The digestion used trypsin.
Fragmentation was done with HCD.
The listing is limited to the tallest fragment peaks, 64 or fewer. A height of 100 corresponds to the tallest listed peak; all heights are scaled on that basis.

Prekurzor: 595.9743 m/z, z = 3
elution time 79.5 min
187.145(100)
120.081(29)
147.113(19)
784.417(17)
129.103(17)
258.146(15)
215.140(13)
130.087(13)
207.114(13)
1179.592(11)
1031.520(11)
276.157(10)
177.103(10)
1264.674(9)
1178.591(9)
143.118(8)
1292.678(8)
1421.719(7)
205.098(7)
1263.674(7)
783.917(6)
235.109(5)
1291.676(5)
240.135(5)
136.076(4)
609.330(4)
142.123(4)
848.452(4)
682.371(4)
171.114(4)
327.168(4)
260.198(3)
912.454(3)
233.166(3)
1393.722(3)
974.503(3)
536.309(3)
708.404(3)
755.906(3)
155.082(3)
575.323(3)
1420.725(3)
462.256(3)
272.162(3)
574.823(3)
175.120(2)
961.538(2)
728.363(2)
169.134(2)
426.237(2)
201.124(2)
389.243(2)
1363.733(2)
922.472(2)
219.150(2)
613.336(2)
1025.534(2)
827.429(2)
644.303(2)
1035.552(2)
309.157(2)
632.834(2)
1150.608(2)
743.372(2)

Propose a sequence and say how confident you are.
SFTPTQVLGM[Oxidation]VFSDLK, probability 0.99

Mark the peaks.
120.081  imm F
129.103  y(1)-H2O
130.087  y(1)-NH3
147.113  y(1)
207.114  a(2)
235.109  b(2)
260.198  y(2)
309.157  PTQ-H2O internal
327.168  PTQ internal
426.237  PTQV internal
462.256  y(4)
609.330  y(5)
644.303  b(6)-H2O
708.404  y(6)
743.372  b(7)-H2O
848.452  y(8)-CH4SO
912.454  y(8)
961.538  y(9)-CH4SO
1025.534  y(9)

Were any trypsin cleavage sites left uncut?
It has none.

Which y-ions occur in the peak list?
y1, y2, y4, y5, y6, y8 and y9.

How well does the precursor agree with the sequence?
The error is -0.4 ppm relative to the theoretical m/z of 595.9746.